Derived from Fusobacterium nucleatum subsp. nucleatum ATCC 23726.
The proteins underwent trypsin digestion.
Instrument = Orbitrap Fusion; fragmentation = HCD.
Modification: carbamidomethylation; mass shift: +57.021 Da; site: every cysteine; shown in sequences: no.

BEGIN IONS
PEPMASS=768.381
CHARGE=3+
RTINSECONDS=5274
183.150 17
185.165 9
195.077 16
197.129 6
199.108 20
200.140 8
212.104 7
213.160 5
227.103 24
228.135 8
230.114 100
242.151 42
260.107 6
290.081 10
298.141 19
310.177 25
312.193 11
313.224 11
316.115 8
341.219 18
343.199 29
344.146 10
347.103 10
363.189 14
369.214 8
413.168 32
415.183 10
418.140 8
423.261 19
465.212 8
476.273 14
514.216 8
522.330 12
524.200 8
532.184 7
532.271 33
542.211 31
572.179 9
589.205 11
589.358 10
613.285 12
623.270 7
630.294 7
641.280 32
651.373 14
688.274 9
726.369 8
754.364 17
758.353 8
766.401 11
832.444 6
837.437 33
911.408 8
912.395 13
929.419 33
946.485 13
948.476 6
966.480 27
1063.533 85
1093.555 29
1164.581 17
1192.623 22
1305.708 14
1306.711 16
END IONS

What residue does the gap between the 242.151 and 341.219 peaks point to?
The gap amounts to 99.068; the matching residue is valine (V) at residue mass 99.068.

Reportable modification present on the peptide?
No reportable modification.

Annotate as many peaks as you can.
242.151 b3
298.141 internal PEA
310.177 y2
312.193 internal PIT
313.224 a4
316.115 internal EAD
341.219 b4
344.146 internal DEV
347.103 internal CEG
369.214 internal GPIT
413.168 internal PEAD
415.183 internal ADEV
418.140 internal CEGA
423.261 y3
522.330 y4
532.271 y9++
542.211 internal PEADE
630.294 b6
641.280 internal PEADEV
651.373 y5
758.353 b8
766.401 y6
837.437 y7
911.408 b10-H2O
912.395 b10-NH3
929.419 b10
948.476 y8-H2O
966.480 y8
1063.533 y9
1164.581 y10

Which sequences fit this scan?
* AGIVCEGANGPITPEADEVLYK	99%
Likely co-fragmented peptide: TQIVFNNELLSEK/2 at m/z 767.91, with b2 230.114, b3 343.199, y3 363.189, y4 476.273, y5 589.358, y7 832.444, y8 946.485, y9 1093.555, y10 1192.623, y11 1305.708